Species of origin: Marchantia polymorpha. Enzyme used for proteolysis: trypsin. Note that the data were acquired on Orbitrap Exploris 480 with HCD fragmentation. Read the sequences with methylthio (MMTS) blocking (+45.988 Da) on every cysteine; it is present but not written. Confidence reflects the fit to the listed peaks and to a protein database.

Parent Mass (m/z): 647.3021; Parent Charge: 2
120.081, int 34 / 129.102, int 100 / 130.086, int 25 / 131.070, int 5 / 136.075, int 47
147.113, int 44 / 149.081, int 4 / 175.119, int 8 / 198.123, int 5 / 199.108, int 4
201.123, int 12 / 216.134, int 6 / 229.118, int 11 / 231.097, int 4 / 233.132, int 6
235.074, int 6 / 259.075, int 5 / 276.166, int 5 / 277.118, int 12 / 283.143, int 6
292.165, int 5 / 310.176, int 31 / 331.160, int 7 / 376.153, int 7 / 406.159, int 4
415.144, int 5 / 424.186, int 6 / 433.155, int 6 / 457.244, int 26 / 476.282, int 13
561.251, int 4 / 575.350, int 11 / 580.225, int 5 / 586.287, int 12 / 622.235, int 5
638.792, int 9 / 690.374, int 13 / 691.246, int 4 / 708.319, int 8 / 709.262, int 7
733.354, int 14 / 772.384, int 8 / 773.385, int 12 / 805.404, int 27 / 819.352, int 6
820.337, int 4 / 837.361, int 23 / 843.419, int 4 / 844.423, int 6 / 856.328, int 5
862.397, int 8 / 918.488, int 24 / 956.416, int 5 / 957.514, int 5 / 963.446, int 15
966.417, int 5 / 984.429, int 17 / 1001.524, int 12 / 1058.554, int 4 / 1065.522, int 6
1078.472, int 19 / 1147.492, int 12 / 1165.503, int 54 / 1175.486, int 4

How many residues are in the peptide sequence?
Length: 10 residues.

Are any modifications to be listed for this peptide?
Modifications to report: none.

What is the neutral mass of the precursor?
A neutral mass of 1292.590 Da follows from (m/z − 1.00728) × 2.

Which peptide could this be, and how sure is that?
{"KSDTEFEFYK": 0.99}

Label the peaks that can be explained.
129.10 = y1-H2O; 1165.50 = y9; 136.08 = immonium Y; 147.11 = y1; 120.08 = immonium F; 310.18 = y2; 457.24 = y3; 130.09 = y1-NH3; 837.36 = b7; 1078.47 = y8; 984.43 = b8; 963.45 = y7; 733.35 = y5; 1147.49 = b9; 586.29 = y4; 277.12 = int(EF); 638.79 = p-NH3++; 708.32 = b6; 862.40 = y6; 331.16 = b3; 819.35 = b7-H2O; 433.16 = int(SDTE); 424.19 = int(FEF); 216.13 = b2; 966.42 = b8-H2O; 198.12 = b2-H2O; 292.17 = y2-H2O; 820.34 = b7-NH3; 561.25 = b5; 231.10 = int(TE); 199.11 = b2-NH3; 406.16 = int(EFE)
Likely interfering peptide: VEM[Oxidation]LDDVTVTR/2 at m/z 647.32, with 175.12 = y1; 229.12 = b2; 276.17 = y2; 376.15 = b3; 476.28 = y4; 575.35 = y5; 690.37 = y6; 805.40 = y7; 918.49 = y8; 1065.52 = y9